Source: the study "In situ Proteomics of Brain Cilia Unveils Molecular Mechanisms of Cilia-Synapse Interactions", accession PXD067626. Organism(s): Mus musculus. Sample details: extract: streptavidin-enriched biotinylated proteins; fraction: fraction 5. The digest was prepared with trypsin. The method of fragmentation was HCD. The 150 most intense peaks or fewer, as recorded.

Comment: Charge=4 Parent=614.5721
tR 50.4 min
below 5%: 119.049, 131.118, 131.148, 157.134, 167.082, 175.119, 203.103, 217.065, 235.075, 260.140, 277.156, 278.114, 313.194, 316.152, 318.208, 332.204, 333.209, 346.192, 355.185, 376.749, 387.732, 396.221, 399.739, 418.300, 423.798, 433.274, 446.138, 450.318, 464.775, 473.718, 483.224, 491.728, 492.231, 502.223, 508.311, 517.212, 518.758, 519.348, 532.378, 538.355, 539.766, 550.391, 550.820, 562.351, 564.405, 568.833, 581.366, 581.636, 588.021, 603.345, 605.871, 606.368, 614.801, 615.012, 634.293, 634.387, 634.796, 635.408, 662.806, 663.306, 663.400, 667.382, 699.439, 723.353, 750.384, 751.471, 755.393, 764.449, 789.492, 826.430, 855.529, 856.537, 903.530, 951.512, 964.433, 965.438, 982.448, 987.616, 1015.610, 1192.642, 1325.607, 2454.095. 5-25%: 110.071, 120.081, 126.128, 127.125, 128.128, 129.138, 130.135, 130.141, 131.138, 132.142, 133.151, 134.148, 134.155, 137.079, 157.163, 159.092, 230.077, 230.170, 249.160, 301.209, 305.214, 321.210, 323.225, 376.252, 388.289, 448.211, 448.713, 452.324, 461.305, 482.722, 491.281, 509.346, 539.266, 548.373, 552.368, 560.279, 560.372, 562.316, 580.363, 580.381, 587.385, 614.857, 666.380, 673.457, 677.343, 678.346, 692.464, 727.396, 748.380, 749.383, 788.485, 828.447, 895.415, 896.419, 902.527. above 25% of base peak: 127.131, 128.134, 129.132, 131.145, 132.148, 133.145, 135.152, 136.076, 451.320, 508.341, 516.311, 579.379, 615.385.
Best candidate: (tmtpro)-GEADAM(ox)SLDGGYLYIAGK(tmtpro) 99%
Mods: a TMTpro tag on the N-terminus, oxidation on M6 and a TMTpro tag on K18; Chemical formula: C96[13C]14H173N21[15N]4O35S; Calculated monoisotopic mass: 2454.2598 Da; Explained intensity: 56%; Cleavages seen: 11 of 17; Protein's organism: Bos taurus; Order not fixed by the main ion series: G1-E2, L8-L13
Labelled peaks: 126.128 (reporter); 127.125 (reporter); 127.131 (reporter); 128.128 (reporter); 128.134 (reporter); 129.132 (reporter); 129.138 (reporter); 130.135 (reporter); 130.141 (reporter); 131.138 (reporter); 131.145 (reporter); 131.148 (reporter); 132.142 (reporter); 132.148 (reporter); 133.145 (reporter); 133.151 (reporter); 134.148 (reporter); 134.155 (reporter); 135.152 (reporter); 136.076 (imm(Y)); 137.079 (imm(Y) 13C); 230.077 (DGG internal); 278.114 (GGY internal); 305.214 (tag ion); 316.152 (SLD internal); 451.320 (y1); 452.324 (y1 13C); 491.281 (b2); 508.341 (y2); 509.346 (y2 13C); 562.316 (b3); 562.351 (y3-NH3); 579.379 (y3); 580.381 (y3 13C); 677.343 (b4); 678.346 (b4 13C); 692.464 (y4); 748.380 (b5); 749.383 (b5 13C); 750.384 (b5 13C2); 855.529 (y5); 856.537 (y5 13C); 895.415 (b6); 896.419 (b6 13C); 964.433 (b7-H2O); 965.438 (b7-H2O 13C); 982.448 (b7)